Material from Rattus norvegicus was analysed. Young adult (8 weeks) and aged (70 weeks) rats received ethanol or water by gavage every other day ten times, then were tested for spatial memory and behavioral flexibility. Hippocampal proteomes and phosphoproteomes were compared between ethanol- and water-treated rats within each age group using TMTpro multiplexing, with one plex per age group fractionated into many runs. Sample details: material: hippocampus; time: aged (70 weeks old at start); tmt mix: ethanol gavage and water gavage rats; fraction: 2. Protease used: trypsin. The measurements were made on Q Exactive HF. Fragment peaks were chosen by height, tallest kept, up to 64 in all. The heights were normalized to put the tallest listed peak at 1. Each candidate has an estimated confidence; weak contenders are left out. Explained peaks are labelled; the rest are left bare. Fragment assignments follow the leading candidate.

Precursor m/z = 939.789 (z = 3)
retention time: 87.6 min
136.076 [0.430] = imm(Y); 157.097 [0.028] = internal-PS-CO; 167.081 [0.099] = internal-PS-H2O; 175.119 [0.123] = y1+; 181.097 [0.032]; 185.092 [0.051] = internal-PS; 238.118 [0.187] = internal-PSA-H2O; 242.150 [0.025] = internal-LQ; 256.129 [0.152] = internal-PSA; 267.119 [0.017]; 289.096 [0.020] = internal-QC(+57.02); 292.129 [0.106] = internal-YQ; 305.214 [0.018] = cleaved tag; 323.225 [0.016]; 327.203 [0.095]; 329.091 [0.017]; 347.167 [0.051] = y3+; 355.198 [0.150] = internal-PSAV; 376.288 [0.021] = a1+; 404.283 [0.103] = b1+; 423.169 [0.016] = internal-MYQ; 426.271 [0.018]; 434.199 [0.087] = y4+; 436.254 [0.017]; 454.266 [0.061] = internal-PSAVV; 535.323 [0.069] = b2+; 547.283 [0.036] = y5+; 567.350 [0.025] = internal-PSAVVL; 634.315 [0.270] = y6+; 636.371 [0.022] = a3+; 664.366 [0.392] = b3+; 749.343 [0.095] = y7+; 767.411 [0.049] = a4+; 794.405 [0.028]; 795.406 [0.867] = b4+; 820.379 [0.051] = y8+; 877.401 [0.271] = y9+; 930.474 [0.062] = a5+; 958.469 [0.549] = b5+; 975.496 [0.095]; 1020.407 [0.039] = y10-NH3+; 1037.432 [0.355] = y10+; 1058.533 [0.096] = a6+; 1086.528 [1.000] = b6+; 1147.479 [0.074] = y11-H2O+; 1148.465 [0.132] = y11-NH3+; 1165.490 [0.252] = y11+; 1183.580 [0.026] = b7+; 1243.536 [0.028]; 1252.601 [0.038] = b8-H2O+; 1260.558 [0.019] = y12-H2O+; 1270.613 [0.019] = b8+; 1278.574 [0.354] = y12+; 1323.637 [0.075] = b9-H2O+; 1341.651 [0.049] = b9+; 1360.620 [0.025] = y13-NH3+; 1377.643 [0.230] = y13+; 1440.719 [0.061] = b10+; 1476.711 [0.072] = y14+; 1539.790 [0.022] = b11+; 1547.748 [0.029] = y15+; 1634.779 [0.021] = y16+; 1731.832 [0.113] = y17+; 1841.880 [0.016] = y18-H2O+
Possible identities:
1. (+304.21)-VMEMYQPSAVVLQC(+57.02)GADSLSGDR (confident, 99%)
Modifications: a TMTpro tag on the N-terminus and carbamidomethylation on C14 | Chemical formula: C112[13C]7H194N30[15N]2O40S3 | Calculated monoisotopic mass: 2816.3468 Da | Intensity explained: 95% | Backbone bonds with an ion: 21 of 22 | Observed mass: 2816.345 Da | Order not fixed by the main ion series: G21-D22